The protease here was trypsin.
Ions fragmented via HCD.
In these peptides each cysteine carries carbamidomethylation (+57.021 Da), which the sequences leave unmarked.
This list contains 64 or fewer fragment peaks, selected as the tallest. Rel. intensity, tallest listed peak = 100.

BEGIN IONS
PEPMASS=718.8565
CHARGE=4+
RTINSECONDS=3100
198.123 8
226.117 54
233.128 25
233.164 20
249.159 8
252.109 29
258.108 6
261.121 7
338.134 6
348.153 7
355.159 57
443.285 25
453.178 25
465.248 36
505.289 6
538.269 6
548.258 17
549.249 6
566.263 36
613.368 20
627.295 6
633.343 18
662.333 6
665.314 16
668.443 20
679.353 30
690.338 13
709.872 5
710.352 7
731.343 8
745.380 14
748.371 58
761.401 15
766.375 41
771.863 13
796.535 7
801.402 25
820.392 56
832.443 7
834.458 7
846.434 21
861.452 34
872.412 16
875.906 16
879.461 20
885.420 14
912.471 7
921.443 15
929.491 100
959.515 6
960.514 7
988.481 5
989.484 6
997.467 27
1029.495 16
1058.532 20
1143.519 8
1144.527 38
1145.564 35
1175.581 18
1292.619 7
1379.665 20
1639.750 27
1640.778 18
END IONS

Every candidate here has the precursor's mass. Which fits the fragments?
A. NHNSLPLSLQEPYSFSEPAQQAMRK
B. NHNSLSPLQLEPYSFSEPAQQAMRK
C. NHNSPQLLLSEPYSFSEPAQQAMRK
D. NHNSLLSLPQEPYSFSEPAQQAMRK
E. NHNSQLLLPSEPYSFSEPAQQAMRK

(D)
Matched b and y ions: 16 for A, 16 for B, 15 for C, 21 for D and 15 for E.

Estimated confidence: 0.99
Marked peaks: internal-PQ-CO at 198.123 | internal-PQ at 226.117 | internal-PY-CO at 233.128 | b2 at 252.109 | internal-QE at 258.108 | internal-PY at 261.121 | internal-PYS at 348.153 | internal-PQE at 355.159 | b4 at 453.178 | y8^2+ at 465.248 | y4 at 505.289 | a5 at 538.269 | b5-H2O at 548.258 | b5 at 566.263 | y5 at 633.343 | y17^3+ at 665.314 | b6 at 679.353 | y12^2+ at 690.338 | b7-H2O at 748.371 | y6 at 761.401 | b7 at 766.375 | y13^2+ at 771.863 | y14^2+ at 820.392 | y7 at 832.443 | b8-H2O at 861.452 | y15-H2O^2+ at 875.906 | b8 at 879.461 | y8-NH3 at 912.471 | y8 at 929.491 | y17^2+ at 997.467 | y9 at 1058.532 | y10 at 1145.564 | y11 at 1292.619 | y12 at 1379.665